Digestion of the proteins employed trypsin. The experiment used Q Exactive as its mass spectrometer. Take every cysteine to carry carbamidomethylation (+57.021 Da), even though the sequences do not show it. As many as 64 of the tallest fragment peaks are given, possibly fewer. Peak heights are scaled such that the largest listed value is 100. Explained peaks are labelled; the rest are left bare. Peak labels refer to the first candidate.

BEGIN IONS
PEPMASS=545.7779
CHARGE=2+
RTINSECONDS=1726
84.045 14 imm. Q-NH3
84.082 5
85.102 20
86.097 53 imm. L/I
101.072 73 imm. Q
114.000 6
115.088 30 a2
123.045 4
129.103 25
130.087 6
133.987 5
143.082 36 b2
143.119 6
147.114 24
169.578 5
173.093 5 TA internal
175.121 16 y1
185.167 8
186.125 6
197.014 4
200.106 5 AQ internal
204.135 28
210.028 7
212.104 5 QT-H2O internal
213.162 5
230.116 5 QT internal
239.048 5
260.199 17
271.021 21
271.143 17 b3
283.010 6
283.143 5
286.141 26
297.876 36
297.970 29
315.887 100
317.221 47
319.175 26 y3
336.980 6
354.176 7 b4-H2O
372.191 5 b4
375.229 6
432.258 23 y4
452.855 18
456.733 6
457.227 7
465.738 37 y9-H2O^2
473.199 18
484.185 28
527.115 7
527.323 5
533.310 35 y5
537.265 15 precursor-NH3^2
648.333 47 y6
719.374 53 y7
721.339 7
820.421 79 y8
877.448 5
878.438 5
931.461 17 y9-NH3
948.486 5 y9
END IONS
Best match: AAQTADTLSGR 99%
Modified residues: none
Mass error: -0.2 ppm
Cleavages seen: 8 of 10
Observed mass: 1089.541 Da
Order not shown by the fragments: S9-G10